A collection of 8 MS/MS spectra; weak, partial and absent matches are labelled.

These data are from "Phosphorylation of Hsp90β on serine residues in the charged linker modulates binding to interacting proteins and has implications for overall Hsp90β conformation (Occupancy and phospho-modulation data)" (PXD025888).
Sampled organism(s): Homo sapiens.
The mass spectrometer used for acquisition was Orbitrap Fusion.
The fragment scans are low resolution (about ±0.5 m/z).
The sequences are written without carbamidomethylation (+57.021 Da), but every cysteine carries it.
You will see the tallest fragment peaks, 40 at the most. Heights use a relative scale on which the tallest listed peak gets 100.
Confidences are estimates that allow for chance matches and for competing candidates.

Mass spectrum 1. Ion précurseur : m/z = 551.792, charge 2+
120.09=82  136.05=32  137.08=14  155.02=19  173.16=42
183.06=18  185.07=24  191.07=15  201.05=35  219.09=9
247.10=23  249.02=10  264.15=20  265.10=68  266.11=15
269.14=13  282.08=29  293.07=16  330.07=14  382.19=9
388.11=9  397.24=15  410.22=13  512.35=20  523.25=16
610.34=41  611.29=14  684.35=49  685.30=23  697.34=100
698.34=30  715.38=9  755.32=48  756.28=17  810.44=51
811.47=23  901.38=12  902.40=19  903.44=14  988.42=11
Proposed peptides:
1. EYLSSLQPR[+10.0083] (0.99)
Explained peaks: Y immonium (136.05), y1 (185.07), y2-H2O (264.15), a2 (265.10), y2 (282.08), b2 (293.07), b3-H2O (388.11), y3 (410.22), y4 (523.25), y5 (610.34), y5 isotope (611.29), y6 (697.34), y6 isotope (698.34), y7 (810.44), y7 isotope (811.47), b8-NH3 (901.38)

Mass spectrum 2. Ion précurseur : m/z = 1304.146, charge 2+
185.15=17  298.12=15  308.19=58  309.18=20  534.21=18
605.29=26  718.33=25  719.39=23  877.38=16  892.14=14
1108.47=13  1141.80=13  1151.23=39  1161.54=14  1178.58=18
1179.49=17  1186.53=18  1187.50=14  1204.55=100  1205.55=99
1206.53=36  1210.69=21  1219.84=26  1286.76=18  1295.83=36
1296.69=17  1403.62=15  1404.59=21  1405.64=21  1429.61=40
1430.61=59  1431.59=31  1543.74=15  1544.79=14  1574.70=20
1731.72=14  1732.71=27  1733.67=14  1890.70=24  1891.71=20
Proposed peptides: unidentified

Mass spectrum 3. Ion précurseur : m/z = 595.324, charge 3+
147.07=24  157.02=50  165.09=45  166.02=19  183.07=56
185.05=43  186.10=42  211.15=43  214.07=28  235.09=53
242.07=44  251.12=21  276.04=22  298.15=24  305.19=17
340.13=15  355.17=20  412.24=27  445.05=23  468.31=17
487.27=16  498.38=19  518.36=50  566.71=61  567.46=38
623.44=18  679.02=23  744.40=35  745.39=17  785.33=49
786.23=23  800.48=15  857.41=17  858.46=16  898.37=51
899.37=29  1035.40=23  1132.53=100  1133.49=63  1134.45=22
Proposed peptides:
1. SPLLQLPHIEEDNLR[+10.0083] (0.99)
Explained peaks: a2 (157.02), y1 or b2 (185.05), y2 or b3 (298.15), y3 (412.24), y8²⁺ (518.36), y9²⁺ (566.71), y10²⁺ (623.44), y6 (785.33), y6 isotope (786.23), y13²⁺ or b14²⁺ (800.48), y7 (898.37), y7 isotope (899.37), y8 (1035.40), y9 (1132.53), y9 isotope (1133.49)

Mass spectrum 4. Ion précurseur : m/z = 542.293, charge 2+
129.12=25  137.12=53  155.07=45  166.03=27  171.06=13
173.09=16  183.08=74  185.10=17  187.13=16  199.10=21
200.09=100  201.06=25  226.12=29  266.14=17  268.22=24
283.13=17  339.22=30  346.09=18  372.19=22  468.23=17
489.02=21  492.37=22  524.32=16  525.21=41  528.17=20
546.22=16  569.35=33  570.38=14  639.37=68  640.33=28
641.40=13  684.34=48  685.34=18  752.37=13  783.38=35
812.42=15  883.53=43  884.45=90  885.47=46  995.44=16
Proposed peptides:
1. AQTVDTEIAK[+8.0142] (0.99)
Explained peaks: y1-H2O (137.12), y1 (155.07), b2-NH3 (183.08), b2 (200.09), y2 (226.12), b3-H2O (283.13), y3 (339.22), a4 (372.19), y4 (468.23), y5 (569.35), y5 isotope (570.38), y6 (684.34), y6 isotope (685.34), y7 (783.38), y8 (884.45), y8 isotope (885.47), y9-NH3 (995.44)

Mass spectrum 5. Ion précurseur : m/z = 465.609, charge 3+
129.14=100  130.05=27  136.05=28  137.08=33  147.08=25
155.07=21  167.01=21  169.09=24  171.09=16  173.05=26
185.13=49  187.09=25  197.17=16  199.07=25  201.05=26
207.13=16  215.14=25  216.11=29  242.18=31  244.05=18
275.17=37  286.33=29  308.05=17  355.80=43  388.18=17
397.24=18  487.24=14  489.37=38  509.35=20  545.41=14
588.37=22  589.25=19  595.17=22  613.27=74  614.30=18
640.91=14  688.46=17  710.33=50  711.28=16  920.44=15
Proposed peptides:
1. IQK[+8.0142]PPLPPTTER[+10.0083] (0.99)
Explained peaks: y1-H2O (167.01), y1 (185.13), b2 (242.18), y6²⁺ (355.80), y3-H2O (397.24), y9²⁺ (509.35), y5 (613.27), y5 isotope (614.30), y6 (710.33), y6 isotope (711.28), y8 (920.44)

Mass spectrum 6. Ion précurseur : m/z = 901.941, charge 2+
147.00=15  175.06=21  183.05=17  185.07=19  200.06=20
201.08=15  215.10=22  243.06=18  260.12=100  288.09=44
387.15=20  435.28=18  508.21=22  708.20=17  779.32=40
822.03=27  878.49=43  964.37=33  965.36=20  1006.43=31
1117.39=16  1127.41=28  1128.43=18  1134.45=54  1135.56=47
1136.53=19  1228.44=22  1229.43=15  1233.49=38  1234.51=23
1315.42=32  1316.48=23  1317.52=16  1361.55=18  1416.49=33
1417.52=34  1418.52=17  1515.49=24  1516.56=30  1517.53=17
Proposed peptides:
1. ELAQQVQQVAAEYCR[+10.0083] (0.99)
Explained peaks: y1 (185.07), a2 (215.10), b2 (243.06), y3 (508.21), y5 (708.20), y6 (779.32), y7 (878.49), y8 (1006.43), y9-NH3 (1117.39), y9 (1134.45), y9 isotope (1135.56), y10 (1233.49), y10 isotope (1234.51), y11 (1361.55)

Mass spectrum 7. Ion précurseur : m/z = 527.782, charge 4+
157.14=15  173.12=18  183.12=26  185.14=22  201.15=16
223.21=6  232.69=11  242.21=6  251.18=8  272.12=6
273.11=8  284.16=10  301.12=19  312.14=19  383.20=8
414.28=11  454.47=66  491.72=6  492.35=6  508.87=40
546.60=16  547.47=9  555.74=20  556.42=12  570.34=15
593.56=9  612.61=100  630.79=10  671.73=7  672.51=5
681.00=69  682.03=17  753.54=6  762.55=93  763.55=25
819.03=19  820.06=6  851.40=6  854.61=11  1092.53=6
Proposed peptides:
1. EAEAAIYHLQLFEELR[+10.0083]R[+10.0083] (0.99)
Explained peaks: a2 (173.12), b2-H2O (183.12), y1 (185.14), b2 (201.15), y3²⁺ (232.69), b3-H2O (312.14), b4-H2O (383.20), y10³⁺ (454.47), y7²⁺ (491.72), y11³⁺ (508.87), y12³⁺ (546.60), y8²⁺ (555.74), y13³⁺ (570.34), y4 (593.56), y9²⁺ (612.61), y10²⁺ (681.00), y11-H2O²⁺ (753.54), y11²⁺ (762.55), y12²⁺ (819.03), y6-H2O (851.40), y13²⁺ (854.61), y8-H2O (1092.53)

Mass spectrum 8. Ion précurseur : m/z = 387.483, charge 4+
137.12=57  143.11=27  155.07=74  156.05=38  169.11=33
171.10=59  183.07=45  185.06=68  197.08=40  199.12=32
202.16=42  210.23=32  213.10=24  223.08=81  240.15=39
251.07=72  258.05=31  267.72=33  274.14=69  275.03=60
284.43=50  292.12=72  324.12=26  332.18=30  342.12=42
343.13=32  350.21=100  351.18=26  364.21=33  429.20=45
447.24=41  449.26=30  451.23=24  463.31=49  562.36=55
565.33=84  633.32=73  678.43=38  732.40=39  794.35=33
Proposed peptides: unassigned